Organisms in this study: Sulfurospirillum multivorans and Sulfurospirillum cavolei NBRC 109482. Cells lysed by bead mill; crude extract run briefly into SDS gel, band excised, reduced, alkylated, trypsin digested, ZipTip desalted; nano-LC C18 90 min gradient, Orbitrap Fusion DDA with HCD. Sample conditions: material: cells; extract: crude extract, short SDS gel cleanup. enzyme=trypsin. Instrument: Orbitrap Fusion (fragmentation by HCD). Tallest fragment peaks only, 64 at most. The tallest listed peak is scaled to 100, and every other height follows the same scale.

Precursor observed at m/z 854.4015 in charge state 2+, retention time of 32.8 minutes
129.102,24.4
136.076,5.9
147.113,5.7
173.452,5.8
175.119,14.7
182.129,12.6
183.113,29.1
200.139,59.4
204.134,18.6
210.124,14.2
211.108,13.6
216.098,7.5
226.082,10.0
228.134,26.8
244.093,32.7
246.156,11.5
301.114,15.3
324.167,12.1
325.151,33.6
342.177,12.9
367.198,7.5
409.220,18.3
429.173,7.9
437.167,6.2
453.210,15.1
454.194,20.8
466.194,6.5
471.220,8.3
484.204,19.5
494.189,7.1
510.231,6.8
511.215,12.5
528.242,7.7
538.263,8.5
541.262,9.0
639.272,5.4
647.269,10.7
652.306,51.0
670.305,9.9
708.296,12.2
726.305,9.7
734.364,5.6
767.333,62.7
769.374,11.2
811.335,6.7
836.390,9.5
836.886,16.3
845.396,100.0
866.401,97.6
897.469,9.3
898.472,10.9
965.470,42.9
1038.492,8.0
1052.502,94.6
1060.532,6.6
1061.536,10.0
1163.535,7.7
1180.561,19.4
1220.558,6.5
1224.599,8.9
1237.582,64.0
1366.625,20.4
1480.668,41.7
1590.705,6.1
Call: QVNEGQSVVDNEYAR [99%]
Chemical formula: C70H110N22O28
Calculated mass: 1706.7860 Da
Precursor mass error: +1.4 ppm
Matched intensity: 78%
Protein match: NiFe hydrogenase metallocenter assembly protein HypD (hypD, A0AA86AL46)
Taxon: Sulfurospirillum multivorans
Measured neutral mass: 1706.788 Da
Identified fragments: 136.076 -> Imm-Y, 175.119 -> y1, 200.139 -> a2, 210.124 -> b2-H2O, 211.108 -> b2-NH3, 216.098 -> QS internal, 226.082 -> NE-H2O internal, 228.134 -> b2, 244.093 -> NE internal, 246.156 -> y2, 301.114 -> NEG internal, 324.167 -> b3-H2O, 325.151 -> b3-NH3, 342.177 -> b3, 409.220 -> y3, 429.173 -> NEGQ internal, 453.210 -> b4-H2O, 454.194 -> b4-NH3, 471.220 -> b4, 510.231 -> b5-H2O, 511.215 -> b5-NH3, 528.242 -> b5, 538.263 -> y4, 639.272 -> b6-NH3, 652.306 -> y5, 726.305 -> b7-NH3, 767.333 -> y6, 845.396 -> prec-H2O^2, 866.401 -> y7, 965.470 -> y8, 1038.492 -> b10-H2O, 1052.502 -> y9, 1163.535 -> y10-NH3, 1180.561 -> y10, 1220.558 -> y11-NH3, 1237.582 -> y11, 1366.625 -> y12, 1480.668 -> y13